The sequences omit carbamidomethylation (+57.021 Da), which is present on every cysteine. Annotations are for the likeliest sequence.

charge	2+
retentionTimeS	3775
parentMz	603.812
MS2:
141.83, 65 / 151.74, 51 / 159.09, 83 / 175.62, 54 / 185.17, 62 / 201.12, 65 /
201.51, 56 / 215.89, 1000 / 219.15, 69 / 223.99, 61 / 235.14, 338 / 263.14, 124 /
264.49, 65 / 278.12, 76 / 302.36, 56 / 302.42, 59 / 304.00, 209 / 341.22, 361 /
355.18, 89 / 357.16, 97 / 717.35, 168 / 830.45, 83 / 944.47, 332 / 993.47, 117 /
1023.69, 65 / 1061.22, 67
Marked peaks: 341.22 is y3 +PPK; 717.35 is y6 +DFN; 830.45 is y7 +I; 944.47 is y8 +N; 263.14 is b2 +VY; 235.14 is a2
Peptide: VYNIDFNPPK
Confidence in the match: 90%
Mods: none
Chemical formula: C57H83N13O16
Cleavages seen: 4 of 9
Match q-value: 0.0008
Taxon: Danio rerio

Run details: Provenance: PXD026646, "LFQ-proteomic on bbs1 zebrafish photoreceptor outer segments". Sample species: Danio rerio. Sample conditions: material: photoreceptor outer segments (retina); genotype: bbs1 knockout; time: adult, 5 months; extract: sucrose gradient enriched outer segments. The digest was prepared with trypsin. MS2 spectra: HCD, acquired on Q Exactive HF.